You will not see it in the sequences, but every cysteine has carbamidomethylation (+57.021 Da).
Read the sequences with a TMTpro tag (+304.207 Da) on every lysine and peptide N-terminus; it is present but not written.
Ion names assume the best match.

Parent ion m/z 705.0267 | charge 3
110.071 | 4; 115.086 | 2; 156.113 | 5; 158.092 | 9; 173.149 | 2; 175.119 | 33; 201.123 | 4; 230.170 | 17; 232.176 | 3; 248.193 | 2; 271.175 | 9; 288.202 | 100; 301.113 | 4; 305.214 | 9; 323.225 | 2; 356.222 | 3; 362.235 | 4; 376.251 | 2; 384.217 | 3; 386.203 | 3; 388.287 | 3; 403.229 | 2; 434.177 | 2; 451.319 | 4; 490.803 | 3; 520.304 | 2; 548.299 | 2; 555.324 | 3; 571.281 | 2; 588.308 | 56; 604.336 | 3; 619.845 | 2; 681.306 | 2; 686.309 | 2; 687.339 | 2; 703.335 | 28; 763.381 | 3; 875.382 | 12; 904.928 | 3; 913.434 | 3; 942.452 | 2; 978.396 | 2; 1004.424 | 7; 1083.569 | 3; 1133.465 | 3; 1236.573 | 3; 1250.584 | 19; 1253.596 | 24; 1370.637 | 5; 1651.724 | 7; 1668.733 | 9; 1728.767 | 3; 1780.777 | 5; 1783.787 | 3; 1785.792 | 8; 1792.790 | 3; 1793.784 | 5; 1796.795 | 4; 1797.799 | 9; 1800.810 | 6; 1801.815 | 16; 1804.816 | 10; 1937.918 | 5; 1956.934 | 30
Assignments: y1 175.119, y2 288.202, y3 403.229, y5 588.308, y6 703.335, y8 875.382, y9 1004.424, y10 1133.465, b1 362.235, b3 548.299, b4 2+ 490.803, b5 2+ 555.324, b6 2+ 619.845, b9 2+ 763.381, b12 2+ 913.434, y1-NH3 158.092, y2-NH3 271.175, y3-NH3 386.203, y5-NH3 571.281, y6-NH3 686.309, b12-NH3 2+ 904.928, a3 520.304, DGQ internal 301.113, tag ion 305.214
Potential peptides:
#1 GGEKEEGDDGQDLR (0.99)
PTMs: only the fixed ones; Chemical formula: C74[13C]14H143N21[15N]4O34; Monoisotopic mass: 2112.0580 Da; Mass error: +0.1 ppm; Explained intensity: 55%; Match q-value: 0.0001; Source protein: A-kinase anchor protein 13 (Akap13, E9Q394); Species: Mus musculus; Measured neutral mass: 2112.058 Da; Stretches of unproven order: G2-E3, G7-D8, G10-Q11

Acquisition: The origin of the sample is Mus musculus. Digestion enzyme: trypsin. The data come from Orbitrap Fusion Lumos.